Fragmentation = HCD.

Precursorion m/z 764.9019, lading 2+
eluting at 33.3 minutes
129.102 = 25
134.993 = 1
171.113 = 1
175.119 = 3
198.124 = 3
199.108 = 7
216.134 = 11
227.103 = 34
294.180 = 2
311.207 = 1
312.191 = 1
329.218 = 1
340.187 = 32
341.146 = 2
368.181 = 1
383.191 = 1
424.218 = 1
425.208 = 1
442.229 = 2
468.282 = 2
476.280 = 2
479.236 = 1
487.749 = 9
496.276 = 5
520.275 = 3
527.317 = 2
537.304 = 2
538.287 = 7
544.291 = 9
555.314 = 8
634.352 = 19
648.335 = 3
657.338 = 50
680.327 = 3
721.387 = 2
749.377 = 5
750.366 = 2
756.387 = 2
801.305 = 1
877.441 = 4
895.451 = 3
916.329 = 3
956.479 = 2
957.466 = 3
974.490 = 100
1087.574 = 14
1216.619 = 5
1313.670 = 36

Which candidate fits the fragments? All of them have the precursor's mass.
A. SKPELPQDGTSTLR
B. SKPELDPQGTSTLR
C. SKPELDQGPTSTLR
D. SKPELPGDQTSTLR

Answer: A
How many b and y ions match? 17 for A, 15 for B, 13 for C and 14 for D.

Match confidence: very strong, 99%
Marked peaks: 175.12 is y1 | 198.12 is b2-H2O | 199.11 is b2-NH3 | 216.13 is b2 | 227.10 is int(PE) | 340.19 is int(PEL) | 341.15 is int(PQD) | 424.22 is b4-H2O | 425.21 is b4-NH3 | 442.23 is b4 | 468.28 is int(KPEL) | 476.28 is y4 | 479.24 is y9-NH3(2+) | 487.75 is y9(2+) | 527.32 is a5 | 537.30 is b5-H2O | 538.29 is b5-NH3 | 544.29 is y10(2+) | 555.31 is b5 | 634.35 is y6 | 648.34 is y12-H2O(2+) | 657.34 is y12(2+) | 680.33 is int(PELPQD) | 721.39 is y13(2+) | 749.38 is y7 | 756.39 is precursor-NH3(2+) | 877.44 is y8 | 895.45 is b8 | 956.48 is y9-H2O | 957.47 is y9-NH3 | 974.49 is y9 | 1087.57 is y10 | 1216.62 is y11 | 1313.67 is y12